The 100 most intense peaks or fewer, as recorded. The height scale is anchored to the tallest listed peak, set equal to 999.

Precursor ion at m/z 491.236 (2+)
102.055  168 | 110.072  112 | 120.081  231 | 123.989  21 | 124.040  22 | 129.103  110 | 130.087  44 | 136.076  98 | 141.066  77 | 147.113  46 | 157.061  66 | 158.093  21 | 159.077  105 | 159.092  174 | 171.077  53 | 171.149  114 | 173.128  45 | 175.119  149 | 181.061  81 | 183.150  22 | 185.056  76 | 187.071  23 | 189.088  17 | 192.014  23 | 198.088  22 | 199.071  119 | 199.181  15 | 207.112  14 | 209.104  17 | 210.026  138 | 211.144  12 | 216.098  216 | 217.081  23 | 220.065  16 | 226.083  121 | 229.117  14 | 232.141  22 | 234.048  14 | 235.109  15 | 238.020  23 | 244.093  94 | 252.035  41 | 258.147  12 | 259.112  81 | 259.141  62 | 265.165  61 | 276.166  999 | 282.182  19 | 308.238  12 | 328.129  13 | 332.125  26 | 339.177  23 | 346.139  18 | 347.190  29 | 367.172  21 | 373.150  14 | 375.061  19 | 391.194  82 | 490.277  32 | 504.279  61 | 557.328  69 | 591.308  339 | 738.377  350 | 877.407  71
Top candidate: NEFSIDTR (prob. 0.99)
Molecular formula: C41H64N12O16
Monoisotopic mass: 980.4563 Da
Intensity explained: 59%
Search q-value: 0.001
From protein: Uncharacterized protein (IscW_ISCW022060, B7QB85)
Measured neutral mass: 980.457 Da
Peak assignments: 175.119 y1, 276.166 y2, 391.194 y3, 504.279 y4, 591.308 y5, 738.377 y6, 244.093 b2, 158.093 y1-NH3, 259.141 y2-NH3, 226.083 b2-H2O, 373.150 b3-H2O, 216.098 a2, 189.088 internal-DT-CO, 199.071 internal-DT-H2O, 207.112 internal-FS-CO, 217.081 internal-DT, 229.117 internal-ID, 235.109 internal-FS, 102.055 imm E, 120.081 imm F

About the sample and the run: Sample source (organism): Ixodes scapularis. Salivary gland culture 24 h in vesicle-free L15C300; vesicles concentrated (300 kDa), sucrose gradient, ultracentrifuged; SDS-PAGE, silver stain, in-gel trypsin/Lys-C digestion, ZipTip; nanoLC C18 180 min gradient, Q Exactive HF DDA. Experimental condition: material: salivary gland extracellular vesicles; time: partially fed adult female, 24 hours ex vivo culture; medium: L15C300 vesicle-free medium; extract: sucrose gradient vesicle fraction. Protease for the digest: trypsin. These spectra were measured on Q Exactive HF.